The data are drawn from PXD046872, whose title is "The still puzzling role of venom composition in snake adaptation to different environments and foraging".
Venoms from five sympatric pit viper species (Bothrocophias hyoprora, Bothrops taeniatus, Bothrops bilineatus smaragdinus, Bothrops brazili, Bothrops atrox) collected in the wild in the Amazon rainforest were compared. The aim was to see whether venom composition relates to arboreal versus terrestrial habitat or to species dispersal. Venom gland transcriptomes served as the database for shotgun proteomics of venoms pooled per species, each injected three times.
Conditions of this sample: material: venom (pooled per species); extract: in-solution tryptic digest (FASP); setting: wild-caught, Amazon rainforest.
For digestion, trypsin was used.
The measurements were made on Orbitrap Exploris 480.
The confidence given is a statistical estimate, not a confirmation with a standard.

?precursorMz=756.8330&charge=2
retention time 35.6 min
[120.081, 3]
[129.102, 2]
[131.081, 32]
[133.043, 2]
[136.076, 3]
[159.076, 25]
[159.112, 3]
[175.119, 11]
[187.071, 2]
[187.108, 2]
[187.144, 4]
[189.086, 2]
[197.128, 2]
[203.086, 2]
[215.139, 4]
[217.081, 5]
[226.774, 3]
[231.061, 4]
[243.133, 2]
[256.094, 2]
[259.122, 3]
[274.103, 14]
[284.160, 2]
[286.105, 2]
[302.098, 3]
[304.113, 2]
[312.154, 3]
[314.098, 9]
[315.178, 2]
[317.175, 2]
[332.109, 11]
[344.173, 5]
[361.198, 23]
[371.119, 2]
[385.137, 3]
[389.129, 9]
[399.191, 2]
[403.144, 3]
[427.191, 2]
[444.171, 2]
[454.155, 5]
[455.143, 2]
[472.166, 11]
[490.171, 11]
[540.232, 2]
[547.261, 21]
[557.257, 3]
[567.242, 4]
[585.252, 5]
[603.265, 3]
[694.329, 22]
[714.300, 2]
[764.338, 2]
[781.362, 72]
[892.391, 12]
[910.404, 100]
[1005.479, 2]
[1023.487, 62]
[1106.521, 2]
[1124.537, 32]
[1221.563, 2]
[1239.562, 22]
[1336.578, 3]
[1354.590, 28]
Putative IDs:
1. SADDTLESFGEWR - 99%
PTMs: none; Elemental formula: C65H93N17O25; Mass error: -0.9 ppm; Explained intensity: 89%; Cleavages seen: 10 of 12; Neutral mass: 1511.651 Da
What each peak is: 120.081 imm F; 131.081 a2; 159.076 b2; 175.119 y1; 187.071 int. AD; 187.144 int. TL-CO; 189.086 int. DT-CO; 197.128 int. TL-H2O; 215.139 int. TL; 217.081 int. DT; 231.061 int. DD; 243.133 int. LE; 256.094 b3-H2O; 274.103 b3; 302.098 int. ADD; 314.098 int. DDT-H2O; 332.109 int. DDT; 344.173 y2-NH3; 361.198 y2; 371.119 b4-H2O; 389.129 b4; 403.144 int. ADDT; 472.166 b5-H2O; 547.261 y4; 585.252 b6-H2O; 603.265 b6; 694.329 y5; 714.300 b7-H2O; 764.338 y6-NH3; 781.362 y6; 892.391 y7-H2O; 910.404 y7; 1005.479 y8-H2O; 1023.487 y8; 1106.521 y9-H2O; 1124.537 y9; 1239.562 y10; 1336.578 y11-H2O; 1354.590 y11